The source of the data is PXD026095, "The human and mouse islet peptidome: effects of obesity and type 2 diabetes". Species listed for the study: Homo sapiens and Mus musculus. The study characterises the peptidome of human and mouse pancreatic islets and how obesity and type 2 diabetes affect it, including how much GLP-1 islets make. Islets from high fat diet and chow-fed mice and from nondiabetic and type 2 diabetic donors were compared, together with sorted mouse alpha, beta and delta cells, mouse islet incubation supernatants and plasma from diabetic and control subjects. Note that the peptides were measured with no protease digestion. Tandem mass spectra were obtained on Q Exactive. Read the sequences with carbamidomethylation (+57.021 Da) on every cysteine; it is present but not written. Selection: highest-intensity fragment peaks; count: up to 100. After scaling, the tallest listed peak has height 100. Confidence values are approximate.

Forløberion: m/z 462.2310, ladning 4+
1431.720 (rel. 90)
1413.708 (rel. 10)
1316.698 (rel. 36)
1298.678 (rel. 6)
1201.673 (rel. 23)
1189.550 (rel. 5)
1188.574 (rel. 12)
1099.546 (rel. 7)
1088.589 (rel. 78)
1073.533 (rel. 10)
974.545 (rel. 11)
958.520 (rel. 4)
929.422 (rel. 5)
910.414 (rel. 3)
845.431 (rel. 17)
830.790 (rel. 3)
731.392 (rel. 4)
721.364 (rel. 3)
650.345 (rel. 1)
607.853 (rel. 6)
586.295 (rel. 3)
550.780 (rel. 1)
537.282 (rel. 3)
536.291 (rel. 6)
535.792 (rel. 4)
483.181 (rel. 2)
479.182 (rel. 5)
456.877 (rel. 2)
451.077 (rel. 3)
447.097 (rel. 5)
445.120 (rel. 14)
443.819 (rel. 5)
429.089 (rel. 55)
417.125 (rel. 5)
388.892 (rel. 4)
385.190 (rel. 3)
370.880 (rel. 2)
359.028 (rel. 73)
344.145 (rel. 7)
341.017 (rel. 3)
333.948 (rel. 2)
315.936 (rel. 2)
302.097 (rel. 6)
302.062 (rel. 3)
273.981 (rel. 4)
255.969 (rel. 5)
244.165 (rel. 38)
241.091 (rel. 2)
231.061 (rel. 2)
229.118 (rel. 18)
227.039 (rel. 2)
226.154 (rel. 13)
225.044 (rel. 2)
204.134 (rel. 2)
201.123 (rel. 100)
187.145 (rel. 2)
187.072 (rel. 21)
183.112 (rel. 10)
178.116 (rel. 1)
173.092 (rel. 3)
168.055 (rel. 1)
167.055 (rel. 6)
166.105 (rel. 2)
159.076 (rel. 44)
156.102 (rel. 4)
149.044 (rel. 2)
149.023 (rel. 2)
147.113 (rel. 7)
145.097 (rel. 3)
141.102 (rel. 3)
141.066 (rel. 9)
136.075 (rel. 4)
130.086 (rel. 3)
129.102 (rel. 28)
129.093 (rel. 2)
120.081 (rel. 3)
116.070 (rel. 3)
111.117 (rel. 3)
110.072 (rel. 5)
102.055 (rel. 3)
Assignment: DLDADDINSRVEMKPK
Confidence: very high
Mods: none; Molecular formula: C76H128N22O29S; Calculated monoisotopic mass: 1844.8938 Da; Cleavages seen: 9 of 15; Observed mass: 1844.895 Da
Matched peaks:
147.113: y1
244.165: y2
974.545: y8
1088.589: y9
1201.673: y10
1316.698: y11
1431.720: y12
229.118: b2
344.145: b3
129.102: y1-H2O
130.086: y1-NH3
226.154: y2-H2O
535.792: y9-H2O 2+
1298.678: y11-H2O
650.345: y11-NH3 2+
1413.708: y12-H2O
201.123: a2
159.076: internal DA-CO
187.072: internal DA
231.061: internal DD
302.097: internal DAD
417.125: internal DADD
102.055: Imm-E